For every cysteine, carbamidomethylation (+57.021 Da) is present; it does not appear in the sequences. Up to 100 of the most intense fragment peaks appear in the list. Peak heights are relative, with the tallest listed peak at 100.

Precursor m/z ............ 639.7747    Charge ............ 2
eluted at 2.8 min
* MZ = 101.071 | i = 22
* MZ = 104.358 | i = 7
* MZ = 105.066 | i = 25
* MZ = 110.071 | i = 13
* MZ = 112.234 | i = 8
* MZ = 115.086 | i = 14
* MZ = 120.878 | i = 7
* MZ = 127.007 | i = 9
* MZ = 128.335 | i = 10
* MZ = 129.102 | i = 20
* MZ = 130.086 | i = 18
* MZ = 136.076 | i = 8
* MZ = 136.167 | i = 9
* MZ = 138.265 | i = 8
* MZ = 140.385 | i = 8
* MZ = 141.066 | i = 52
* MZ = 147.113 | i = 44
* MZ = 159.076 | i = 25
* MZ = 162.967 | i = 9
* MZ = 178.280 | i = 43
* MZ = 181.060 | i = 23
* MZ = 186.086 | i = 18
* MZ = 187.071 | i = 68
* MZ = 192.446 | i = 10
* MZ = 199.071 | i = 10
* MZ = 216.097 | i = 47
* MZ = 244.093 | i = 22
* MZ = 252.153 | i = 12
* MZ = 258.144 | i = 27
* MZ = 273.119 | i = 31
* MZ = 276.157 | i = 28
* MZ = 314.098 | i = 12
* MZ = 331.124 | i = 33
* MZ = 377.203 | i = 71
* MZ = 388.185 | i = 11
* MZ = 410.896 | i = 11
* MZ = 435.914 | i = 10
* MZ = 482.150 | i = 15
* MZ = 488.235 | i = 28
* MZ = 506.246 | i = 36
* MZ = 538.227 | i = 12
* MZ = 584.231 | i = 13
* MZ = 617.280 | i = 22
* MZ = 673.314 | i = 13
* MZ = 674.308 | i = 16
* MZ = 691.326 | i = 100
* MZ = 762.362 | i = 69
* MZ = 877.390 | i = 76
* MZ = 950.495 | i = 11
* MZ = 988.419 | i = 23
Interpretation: ADSQDAGQETEK
Assignment confidence: 99%
Monoisotopic mass: 1277.5372 Da | Error: -1.8 ppm | Explained intensity: 66% | Bond coverage: 8 of 11 | Species: Homo sapiens | Measured neutral mass: 1277.535 Da | Order taken from the database: A1-D2, S3-Q4, G7-Q8
Peak assignments: 101.071 [imm Q] | 129.102 [y1-18] | 130.086 [y1-17] | 147.113 [y1] | 159.076 [a2] | 186.086 [internal GQ] | 187.071 [b2] | 216.097 [internal SQ] | 244.093 [internal QD] | 258.144 [y2-18] | 276.157 [y2] | 331.124 [internal DSQ] | 377.203 [y3] | 488.235 [y4-18] | 506.246 [y4] | 538.227 [y10-17(2+)] | 617.280 [y5-17] | 673.314 [y6-18] | 691.326 [y6] | 762.362 [y7] | 877.390 [y8] | 988.419 [y9-17]

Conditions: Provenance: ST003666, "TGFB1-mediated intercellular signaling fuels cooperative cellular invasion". Organism(s): Homo sapiens. Recorded for this sample: material: conditioned medium; strain: leader subpopulation. enzyme=trypsin. The mass spectrometer used was Thermo Orbitrap Fusion Lumos Tribrid, with HCD as the fragmentation method.